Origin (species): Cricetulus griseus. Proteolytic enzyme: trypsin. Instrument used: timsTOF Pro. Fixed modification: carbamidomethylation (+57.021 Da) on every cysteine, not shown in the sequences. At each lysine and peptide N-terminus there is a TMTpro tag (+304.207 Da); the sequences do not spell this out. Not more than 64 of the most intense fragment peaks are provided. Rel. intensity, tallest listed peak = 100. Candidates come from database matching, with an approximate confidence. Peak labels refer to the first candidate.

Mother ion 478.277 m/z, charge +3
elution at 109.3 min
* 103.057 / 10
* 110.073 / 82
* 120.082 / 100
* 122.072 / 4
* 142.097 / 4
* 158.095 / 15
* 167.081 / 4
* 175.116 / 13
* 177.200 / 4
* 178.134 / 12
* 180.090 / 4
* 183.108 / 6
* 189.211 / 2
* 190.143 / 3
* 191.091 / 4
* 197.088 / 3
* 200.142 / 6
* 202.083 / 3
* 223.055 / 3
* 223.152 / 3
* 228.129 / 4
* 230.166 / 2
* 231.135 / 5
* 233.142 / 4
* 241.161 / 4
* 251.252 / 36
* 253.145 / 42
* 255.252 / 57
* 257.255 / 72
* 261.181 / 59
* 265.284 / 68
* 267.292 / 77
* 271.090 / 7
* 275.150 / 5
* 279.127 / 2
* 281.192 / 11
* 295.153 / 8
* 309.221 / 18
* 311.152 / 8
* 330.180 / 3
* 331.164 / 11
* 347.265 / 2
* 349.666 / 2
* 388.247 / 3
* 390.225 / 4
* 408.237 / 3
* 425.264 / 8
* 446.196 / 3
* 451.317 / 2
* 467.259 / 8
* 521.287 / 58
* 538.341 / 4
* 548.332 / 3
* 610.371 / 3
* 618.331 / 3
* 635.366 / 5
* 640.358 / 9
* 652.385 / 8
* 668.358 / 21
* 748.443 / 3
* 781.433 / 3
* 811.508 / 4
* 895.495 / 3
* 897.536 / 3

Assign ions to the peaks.
y(1)	175.116
y(3)	425.264
y(4)	538.341
y(5)	652.385
b(2)	521.287
b(3)	668.358
b(4)	781.433
b(5)	895.495
y(1)-NH3	158.095
y(2)-NH3	295.153
y(3)-NH3	408.237
y(5)-NH3	635.366
y(6)-NH3	748.443
a(3)	640.358
immonium H	110.073
immonium F	120.082

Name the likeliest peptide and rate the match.
TDFINILHR (confidence 0.99)

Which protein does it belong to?
Protein kinase, AMP-activated, gamma 2 non-catalytic subunit (Prkag2, A0A8C2MX71), residues 319 to 327; the same sequence is also encoded elsewhere (other genes: 2).

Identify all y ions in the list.
y1, y3, y4 and y5.

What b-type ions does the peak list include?
b2, b3, b4 and b5.

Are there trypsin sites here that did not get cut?
Zero.